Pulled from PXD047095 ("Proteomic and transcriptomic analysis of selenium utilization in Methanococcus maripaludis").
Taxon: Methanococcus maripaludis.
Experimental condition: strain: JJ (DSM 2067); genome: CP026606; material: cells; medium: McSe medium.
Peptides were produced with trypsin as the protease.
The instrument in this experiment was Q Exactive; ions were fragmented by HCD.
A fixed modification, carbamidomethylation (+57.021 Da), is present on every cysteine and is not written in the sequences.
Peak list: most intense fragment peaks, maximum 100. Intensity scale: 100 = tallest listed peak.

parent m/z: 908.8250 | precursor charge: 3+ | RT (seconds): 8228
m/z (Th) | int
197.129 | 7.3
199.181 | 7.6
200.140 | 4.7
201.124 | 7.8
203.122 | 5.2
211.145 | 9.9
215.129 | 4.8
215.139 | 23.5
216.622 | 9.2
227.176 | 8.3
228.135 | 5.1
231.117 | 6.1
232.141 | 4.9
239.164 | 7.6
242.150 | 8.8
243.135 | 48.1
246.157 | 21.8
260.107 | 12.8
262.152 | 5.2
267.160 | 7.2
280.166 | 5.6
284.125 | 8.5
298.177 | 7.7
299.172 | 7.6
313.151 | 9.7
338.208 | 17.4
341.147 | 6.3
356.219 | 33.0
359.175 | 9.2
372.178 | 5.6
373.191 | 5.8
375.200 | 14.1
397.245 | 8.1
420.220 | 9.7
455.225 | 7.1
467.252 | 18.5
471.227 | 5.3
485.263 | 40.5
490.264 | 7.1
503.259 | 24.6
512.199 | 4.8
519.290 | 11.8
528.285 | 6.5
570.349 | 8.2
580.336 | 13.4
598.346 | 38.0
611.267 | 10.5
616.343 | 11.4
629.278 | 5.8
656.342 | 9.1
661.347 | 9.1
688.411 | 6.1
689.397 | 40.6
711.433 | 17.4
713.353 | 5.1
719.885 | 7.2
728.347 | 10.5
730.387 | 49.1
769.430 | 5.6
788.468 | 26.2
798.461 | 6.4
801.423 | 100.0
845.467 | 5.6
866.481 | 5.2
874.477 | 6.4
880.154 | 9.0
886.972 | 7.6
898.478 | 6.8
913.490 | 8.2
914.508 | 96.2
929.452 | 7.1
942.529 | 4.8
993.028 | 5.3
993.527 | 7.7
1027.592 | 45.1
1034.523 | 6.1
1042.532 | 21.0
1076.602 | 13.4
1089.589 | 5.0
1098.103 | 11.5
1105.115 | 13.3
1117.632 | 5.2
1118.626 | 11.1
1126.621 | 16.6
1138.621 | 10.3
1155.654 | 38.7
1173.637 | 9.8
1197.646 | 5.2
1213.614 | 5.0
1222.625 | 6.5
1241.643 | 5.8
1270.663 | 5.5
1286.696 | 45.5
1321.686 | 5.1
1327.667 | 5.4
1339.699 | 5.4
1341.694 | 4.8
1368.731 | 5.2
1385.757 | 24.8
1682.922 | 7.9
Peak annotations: {"246.157": "y2 +AR", "375.200": "y3 +E", "503.259": "y4 +Q", "616.343": "y5 +L", "730.387": "y6 +N", "801.423": "y7 +A", "914.508": "y8 +I", "1027.592": "y9 +L", "1155.654": "y10 +Q", "1286.696": "y11 +M", "1385.757": "y12 +V", "1682.922": "y15 +PTV", "243.135": "b2 +EI", "356.219": "b3 +I", "485.263": "b4 +E", "598.346": "b5 +L", "711.433": "b6 +I", "798.461": "b7 +S", "913.490": "b8 +D", "1042.532": "b9 +E", "1339.699": "b12 +PTV", "713.353": "y6-NH3", "1138.621": "y10-NH3", "1368.731": "y12-NH3", "338.208": "b3-H2O", "467.252": "b4-H2O", "580.336": "b5-H2O", "1222.625": "b11-H2O", "1321.686": "b12-H2O", "215.139": "a2", "570.349": "a5", "199.181": "int. II-CO", "200.140": "int. NL-CO", "201.124": "int. IS", "203.122": "int. VM-CO", "227.176": "int. II", "228.135": "int. NL", "231.117": "int. VM", "242.150": "int. QL", "260.107": "int. MQ", "280.166": "int. PTV-H2O", "298.177": "int. PTV", "299.172": "int. IAN", "359.175": "int. VMQ", "373.191": "int. MQL", "397.245": "int. PTVV", "528.285": "int. PTVVM", "656.342": "int. PTVVMQ"}
ID: EIIELISDEPTVVMQLIANLQEAR
Reliability: 99%
PTMs: none; Elemental formula: C119H202N30O40S; Precursor mass error: +4.3 ppm; Backbone bonds with an ion: 19 of 23; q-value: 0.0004; Observed mass: 2723.453 Da; Residues whose order the peaks leave open: E1-I2, P10-V12, A23-R24